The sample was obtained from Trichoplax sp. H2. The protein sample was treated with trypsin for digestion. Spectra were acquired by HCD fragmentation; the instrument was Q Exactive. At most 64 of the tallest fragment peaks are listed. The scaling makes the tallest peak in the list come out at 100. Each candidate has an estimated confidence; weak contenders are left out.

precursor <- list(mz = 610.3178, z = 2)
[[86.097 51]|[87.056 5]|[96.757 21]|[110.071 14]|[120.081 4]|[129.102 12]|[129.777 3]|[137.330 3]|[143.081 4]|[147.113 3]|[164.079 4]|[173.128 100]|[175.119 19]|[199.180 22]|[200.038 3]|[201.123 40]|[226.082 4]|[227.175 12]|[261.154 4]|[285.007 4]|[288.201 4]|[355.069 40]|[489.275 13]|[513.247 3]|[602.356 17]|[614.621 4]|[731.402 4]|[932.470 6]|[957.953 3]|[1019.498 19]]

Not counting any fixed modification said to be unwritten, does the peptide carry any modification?
None to report.

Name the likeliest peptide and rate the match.
SLSSNEINSIR
Certainty: confident
Also possible: n/a

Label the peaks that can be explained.
86.097 → immonium L/I
87.056 → immonium N
173.128 → a2
175.119 → y1
201.123 → b2
288.201 → y2
489.275 → y4
602.356 → y5
731.402 → y6
932.470 → y8
1019.498 → y9

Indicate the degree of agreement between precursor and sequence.
Calculated m/z: 610.3175; error: +0.5 ppm.